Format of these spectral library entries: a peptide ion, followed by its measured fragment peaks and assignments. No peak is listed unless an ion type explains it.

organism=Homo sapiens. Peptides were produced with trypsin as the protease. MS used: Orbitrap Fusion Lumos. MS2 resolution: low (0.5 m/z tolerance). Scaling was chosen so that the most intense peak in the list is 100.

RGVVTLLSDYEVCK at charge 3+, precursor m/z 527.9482
[129.18, 26.7] a1 or y1-H2O; [136.11, 30.3] immonium Y; [147.14, 21.7] y1; [250.16, 15.5] y2
[349.19, 16.0] y3; [412.28, 19.6] b4; [478.64, 43.9] y8^2; [495.27, 59.6] b5-H2O
[513.33, 61.3] b5; [514.29, 18.4] b5+i; [598.37, 49.8] a6; [626.39, 100.0] b6
[627.36, 31.3] b6+i; [641.30, 27.8] y5; [739.45, 12.6] b7; [756.31, 23.5] y6
[843.33, 73.3] y7; [844.32, 29.3] y7+i; [956.39, 25.3] y8; [957.35, 13.8] y8+i
Reliability: 0.99

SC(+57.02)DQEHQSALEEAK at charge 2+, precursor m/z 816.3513
[129.05, 48.9] y1-H2O; [147.03, 59.8] y1; [200.14, 20.0] y2-H2O; [218.09, 100.0] y2
[248.09, 35.4] b2; [329.15, 44.0] y3-H2O; [347.15, 31.4] y3; [363.05, 26.6] b3
[476.21, 30.1] y4; [506.77, 17.4] y9^2; [589.24, 26.4] y5; [620.22, 21.9] b5
[635.34, 17.1] y11^2; [692.90, 20.1] y12^2; [729.19, 19.8] a6; [747.34, 42.0] y7
[748.34, 14.8] y7+i; [757.17, 38.4] b6; [807.58, 36.0] prec-H2O^2; [808.31, 16.3] prec-NH3^2
[858.37, 16.4] y8-NH3; [875.41, 31.7] y8; [885.24, 42.5] b7; [972.27, 21.7] b8
[1012.47, 58.9] y9; [1013.45, 25.4] y9+i; [1025.34, 18.4] b9-H2O; [1043.29, 42.3] b9
[1044.28, 18.7] b9+i; [1141.48, 22.4] y10; [1156.37, 38.1] b10; [1157.35, 18.3] b10+i
[1285.45, 33.9] b11; [1286.41, 20.1] b11+i; [1414.48, 32.3] b12
Reliability: 0.99

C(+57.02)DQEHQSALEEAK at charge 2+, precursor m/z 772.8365
[129.14, 73.2] y1-H2O; [147.14, 85.3] y1; [218.12, 100.0] y2; [258.06, 30.3] b2-H2O
[276.06, 31.4] b2; [347.36, 27.8] y3; [404.24, 40.7] b3; [476.32, 48.9] y4
[506.79, 68.3] y9^2; [533.21, 34.8] b4; [589.47, 36.8] y5; [635.42, 48.4] y11^2
[642.34, 46.4] a5; [660.46, 29.7] y6; [670.26, 48.6] b5; [763.70, 52.4] prec-H2O^2
[798.24, 55.2] b6; [875.57, 41.8] y8; [956.40, 62.1] b8; [1012.58, 60.1] y9
[1013.58, 37.6] y9+i; [1069.55, 63.8] b9; [1070.63, 42.8] b9+i; [1141.57, 30.8] y10
[1198.58, 34.5] b10; [1327.71, 42.6] b11; [1328.55, 29.0] b11+i
Reliability: 0.99